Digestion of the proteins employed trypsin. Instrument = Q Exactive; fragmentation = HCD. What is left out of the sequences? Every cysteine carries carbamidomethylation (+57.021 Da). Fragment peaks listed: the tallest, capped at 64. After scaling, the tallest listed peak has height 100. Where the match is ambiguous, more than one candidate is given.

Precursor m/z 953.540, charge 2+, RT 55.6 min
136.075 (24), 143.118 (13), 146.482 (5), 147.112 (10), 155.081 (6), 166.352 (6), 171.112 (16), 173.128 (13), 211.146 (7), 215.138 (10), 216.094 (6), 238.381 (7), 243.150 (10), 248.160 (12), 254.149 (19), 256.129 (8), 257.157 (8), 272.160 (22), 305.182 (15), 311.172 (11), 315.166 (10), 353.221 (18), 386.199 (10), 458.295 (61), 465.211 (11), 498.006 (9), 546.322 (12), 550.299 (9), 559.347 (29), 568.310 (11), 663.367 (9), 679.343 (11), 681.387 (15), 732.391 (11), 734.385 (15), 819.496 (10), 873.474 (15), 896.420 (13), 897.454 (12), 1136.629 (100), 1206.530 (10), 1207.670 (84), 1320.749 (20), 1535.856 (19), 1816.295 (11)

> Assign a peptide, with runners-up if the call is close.
GITVNTIAPGYFITPLTK
Conf.: 0.99

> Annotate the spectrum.
imm(Y)	136.075
a2	143.118
y1	147.112
int(PG)	155.081
b2	171.112
int(IT)	215.138
y2	248.160
b3-H2O	254.149
b3	272.160
int(TVN)	315.166
b4-H2O	353.221
y4	458.295
int(PGYF)	465.211
y5	559.347
b6-H2O	568.310
int(PGYFIT)	679.343
b7-H2O	681.387
y7	819.496
y10	1136.629
y11	1207.670
y12	1320.749
y14	1535.856